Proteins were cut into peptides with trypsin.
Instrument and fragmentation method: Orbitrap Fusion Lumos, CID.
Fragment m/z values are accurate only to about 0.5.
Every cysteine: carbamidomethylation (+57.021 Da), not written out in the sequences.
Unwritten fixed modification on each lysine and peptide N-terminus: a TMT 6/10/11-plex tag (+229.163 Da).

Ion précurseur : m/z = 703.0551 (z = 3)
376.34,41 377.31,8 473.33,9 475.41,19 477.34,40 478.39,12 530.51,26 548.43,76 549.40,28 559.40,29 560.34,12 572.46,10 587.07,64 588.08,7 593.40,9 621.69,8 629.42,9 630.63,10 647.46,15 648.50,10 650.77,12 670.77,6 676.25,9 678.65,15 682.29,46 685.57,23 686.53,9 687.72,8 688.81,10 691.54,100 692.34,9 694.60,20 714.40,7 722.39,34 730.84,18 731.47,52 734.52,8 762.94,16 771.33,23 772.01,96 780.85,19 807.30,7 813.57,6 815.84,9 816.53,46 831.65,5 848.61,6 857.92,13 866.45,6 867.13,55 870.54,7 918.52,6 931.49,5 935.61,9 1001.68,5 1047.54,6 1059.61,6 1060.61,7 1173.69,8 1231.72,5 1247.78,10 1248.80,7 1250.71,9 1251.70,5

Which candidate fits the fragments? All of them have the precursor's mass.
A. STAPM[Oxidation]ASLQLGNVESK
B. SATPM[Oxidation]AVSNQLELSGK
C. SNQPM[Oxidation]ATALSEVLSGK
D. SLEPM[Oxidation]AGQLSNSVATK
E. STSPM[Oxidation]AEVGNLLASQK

SLEPM[Oxidation]AGQLSNSVATK, candidate D. Matched b and y ions by option: 3 for A, 4 for B, 2 for C, 10 for D and 3 for E.

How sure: 0.99
Assignments: 376.34 (y1), 377.31 (y1 iso1), 477.34 (y2), 478.39 (y2 iso1), 530.51 (b8^2), 548.43 (y3), 549.40 (y3 iso1), 559.40 (b3), 560.34 (b3 iso1), 587.07 (b9^2), 629.42 (y4-H2O), 630.63 (b10^2), 647.46 (y4), 730.84 (b12^2), 734.52 (y5), 780.85 (b13^2), 815.84 (b14^2), 848.61 (y6), 866.45 (b15^2), 918.52 (y7-NH3), 931.49 (b7), 935.61 (y7), 1059.61 (b8)